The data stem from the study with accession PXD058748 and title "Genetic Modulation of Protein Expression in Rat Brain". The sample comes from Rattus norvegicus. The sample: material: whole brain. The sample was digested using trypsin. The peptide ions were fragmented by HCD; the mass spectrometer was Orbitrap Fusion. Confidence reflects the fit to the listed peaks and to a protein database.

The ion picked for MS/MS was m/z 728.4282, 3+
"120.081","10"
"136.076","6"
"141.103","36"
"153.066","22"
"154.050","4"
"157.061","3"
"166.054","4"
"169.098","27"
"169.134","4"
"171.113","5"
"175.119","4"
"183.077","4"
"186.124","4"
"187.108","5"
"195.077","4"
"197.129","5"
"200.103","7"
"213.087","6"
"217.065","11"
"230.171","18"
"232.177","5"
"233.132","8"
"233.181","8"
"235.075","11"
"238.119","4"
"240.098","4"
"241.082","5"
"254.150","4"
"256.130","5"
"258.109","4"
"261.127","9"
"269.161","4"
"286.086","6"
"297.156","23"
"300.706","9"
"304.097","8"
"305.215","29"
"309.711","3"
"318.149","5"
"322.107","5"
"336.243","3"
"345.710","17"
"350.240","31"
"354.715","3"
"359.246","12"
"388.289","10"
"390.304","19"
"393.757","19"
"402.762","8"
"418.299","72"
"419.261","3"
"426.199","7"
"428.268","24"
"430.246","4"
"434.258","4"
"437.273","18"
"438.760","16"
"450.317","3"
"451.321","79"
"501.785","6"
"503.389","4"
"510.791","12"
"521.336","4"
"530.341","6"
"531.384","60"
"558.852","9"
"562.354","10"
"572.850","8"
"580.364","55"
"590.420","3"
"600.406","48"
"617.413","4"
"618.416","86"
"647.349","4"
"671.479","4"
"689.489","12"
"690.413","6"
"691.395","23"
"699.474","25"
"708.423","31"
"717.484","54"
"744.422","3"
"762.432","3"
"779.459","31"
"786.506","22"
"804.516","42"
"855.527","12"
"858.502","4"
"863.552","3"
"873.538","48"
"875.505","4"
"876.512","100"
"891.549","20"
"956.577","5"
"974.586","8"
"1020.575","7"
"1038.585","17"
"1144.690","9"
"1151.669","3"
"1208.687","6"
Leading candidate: [TMTpro]-IISVSSM[Oxidation]LGVPAQEK[TMTpro]
Reliability: firm, 99%
Modifications: a TMTpro tag on the N-terminus, oxidation on M7 and a TMTpro tag on K15
Molecular formula: C84[13C]14H169N19[15N]4O29S
Calculated mass: 2182.2528 Da
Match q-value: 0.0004
Protein match: Thiamine-triphosphatase (Thtpa, Q8CGV7)
Position in protein: 175-189
Protein's organism: Rattus norvegicus
Precursor neutral mass: 2182.263 Da
Ion assignments: {"int PA-CO": 141.103, "int PA": 169.098, "int VP-CO": 169.134, "int LG": 171.113, "int SV": 187.108, "int VP": 197.129, "int AQ": 200.103, "int SM[Oxidation]-H2O": 217.065, "int M[Oxidation]L-CO": 233.132, "int SM[Oxidation]": 235.075, "int QE-H2O": 240.098, "int GVP": 254.150, "int QE": 258.109, "int M[Oxidation]L": 261.127, "int PAQ": 297.156, "int SSM[Oxidation]-H2O": 304.097, "intact tag": 305.215, "int M[Oxidation]LG": 318.149, "int SSM[Oxidation]": 322.107, "y3-H2O++": 345.710, "y3++": 354.715, "a1+": 390.304, "b1+": 418.299, "int PAQE": 426.199, "y5-NH3++": 430.246, "y5++": 438.760, "y1+": 451.321, "a2+": 503.389, "b2+": 531.384, "y2-H2O+": 562.354, "y2+": 580.364, "a3+": 590.420, "b3-H2O+": 600.406, "b3+": 618.416, "a4+": 689.489, "y3-H2O+": 690.413, "y3-NH3+": 691.395, "b4-H2O+": 699.474, "y3+": 708.423, "b4+": 717.484, "y4-NH3+": 762.432, "y4+": 779.459, "b5-H2O+": 786.506, "b5+": 804.516, "y5-H2O+": 858.502, "a6+": 863.552, "b6-H2O+": 873.538, "y5+": 876.512, "b6+": 891.549, "b7-CH4SO+": 974.586, "b7-H2O+": 1020.575, "b7+": 1038.585, "b9-CH4SO+": 1144.690, "b8+": 1151.669, "b9+": 1208.687}